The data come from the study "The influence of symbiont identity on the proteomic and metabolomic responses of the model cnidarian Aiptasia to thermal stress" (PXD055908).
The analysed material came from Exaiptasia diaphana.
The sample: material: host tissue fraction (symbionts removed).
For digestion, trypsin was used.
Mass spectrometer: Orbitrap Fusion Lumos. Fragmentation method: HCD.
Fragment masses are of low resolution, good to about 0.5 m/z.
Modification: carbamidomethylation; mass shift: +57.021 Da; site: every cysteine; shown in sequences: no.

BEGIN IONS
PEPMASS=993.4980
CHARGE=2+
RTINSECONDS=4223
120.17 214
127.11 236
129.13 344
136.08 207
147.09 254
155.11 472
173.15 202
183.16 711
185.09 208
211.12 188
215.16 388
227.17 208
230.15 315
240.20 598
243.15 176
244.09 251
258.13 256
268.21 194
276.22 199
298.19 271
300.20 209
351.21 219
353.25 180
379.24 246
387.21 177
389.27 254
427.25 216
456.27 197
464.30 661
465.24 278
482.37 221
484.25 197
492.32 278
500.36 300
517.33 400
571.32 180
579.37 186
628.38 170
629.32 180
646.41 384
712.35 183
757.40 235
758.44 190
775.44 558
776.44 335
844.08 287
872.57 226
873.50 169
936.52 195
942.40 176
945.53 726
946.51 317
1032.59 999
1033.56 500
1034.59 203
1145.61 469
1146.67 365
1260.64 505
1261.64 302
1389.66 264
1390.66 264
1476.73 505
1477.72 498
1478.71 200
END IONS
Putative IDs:
#1 ELGPISEDLSGIEEQLEK: 0.99
Modified residues: none
Calculated monoisotopic mass: 1984.9841 Da
Mass error: -1.3 ppm
Intensity explained: 61%
Backbone bonds with an ion: 14 of 17
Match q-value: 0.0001
From protein: Dystonin-like (A0A913WYD5)
Location: 8653-8670
Residues the ladder does not order: E1-L2, P4-I5, G11-I12
Fragment matches:
129.13: y1-18
147.09: y1
215.16: a2
243.15: b2
258.13: y2-18
276.22: y2
300.20: b3
379.24: b4-18
389.27: y3
482.37: a5
492.32: b5-18
500.36: y4-17
517.33: y4
579.37: b6-18
628.38: y5-18
629.32: y5-17
646.41: y5
757.40: y6-18
775.44: y6
776.44: y6 iso1
844.08: y15^2+
872.57: y16^2+
936.52: b9-18
945.53: y8
946.51: y8 iso1
1032.59: y9
1033.56: y9 iso1
1145.61: y10
1146.67: y10 iso1
1260.64: y11
1261.64: y11 iso1
1389.66: y12
1390.66: y12 iso1
1476.73: y13
1477.72: y13 iso1